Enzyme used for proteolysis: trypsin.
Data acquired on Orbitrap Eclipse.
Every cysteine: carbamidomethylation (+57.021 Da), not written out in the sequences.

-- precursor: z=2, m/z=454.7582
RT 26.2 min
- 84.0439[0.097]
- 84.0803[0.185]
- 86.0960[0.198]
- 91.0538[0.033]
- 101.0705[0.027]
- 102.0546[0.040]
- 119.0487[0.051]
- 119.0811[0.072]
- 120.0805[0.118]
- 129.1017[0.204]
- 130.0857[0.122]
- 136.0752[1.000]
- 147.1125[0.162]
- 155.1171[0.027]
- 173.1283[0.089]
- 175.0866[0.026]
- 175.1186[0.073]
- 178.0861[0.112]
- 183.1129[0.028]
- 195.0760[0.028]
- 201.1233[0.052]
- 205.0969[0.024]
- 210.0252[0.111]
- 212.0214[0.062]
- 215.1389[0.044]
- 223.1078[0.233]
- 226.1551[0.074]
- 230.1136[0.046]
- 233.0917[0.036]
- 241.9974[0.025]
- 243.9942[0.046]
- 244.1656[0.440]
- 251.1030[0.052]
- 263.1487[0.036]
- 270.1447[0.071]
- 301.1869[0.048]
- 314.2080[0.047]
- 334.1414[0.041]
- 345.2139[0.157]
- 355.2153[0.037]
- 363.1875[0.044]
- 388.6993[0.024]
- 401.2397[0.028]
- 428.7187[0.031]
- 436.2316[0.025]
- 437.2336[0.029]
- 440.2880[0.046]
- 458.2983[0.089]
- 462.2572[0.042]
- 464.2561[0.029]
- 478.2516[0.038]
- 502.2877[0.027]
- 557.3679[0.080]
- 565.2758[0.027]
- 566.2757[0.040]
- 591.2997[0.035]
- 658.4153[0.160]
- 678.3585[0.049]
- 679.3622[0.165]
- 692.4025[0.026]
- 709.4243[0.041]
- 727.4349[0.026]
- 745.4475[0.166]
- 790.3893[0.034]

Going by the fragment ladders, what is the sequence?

The 2+ precursor at m/z 454.7582 corresponds to a neutral mass of 907.502 Da.

Starting from water plus a proton (19.018), the y series reads from the C-terminus:
y1 147.1125: +128.0947 = K
y2 244.1656: +97.0531 = P
y3 345.2139: +101.0483 = T
y4 458.2983: +113.0844 = L/I
y5 557.3679: +99.0696 = V
y6 658.4153: +101.0474 = T
y7 745.4475: +87.0322 = S
MH+ - last y ion: 163.06 = Y

The peptide comes out as YSTVITPK, calculated mass 907.501 Da. The ladders do not distinguish L from I.

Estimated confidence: 99%
Fragment ions: 84.08: K-NH3 immonium, 86.10: L/I immonium, 129.10: y1-H2O, 130.09: y1-NH3, 136.08: Y immonium, 147.11: y1, 173.13: internal-TV-CO, 183.11: internal-TV-H2O, 201.12: internal-TV, 215.14: internal-IT, 223.11: a2, 226.16: y2-H2O, 233.09: b2-H2O, 244.17: y2, 251.10: b2, 314.21: internal-TVI, 334.14: b3-H2O, 345.21: y3, 401.24: internal-STVI, 440.29: y4-H2O, 458.30: y4, 557.37: y5, 658.42: y6, 727.43: y7-H2O, 745.45: y7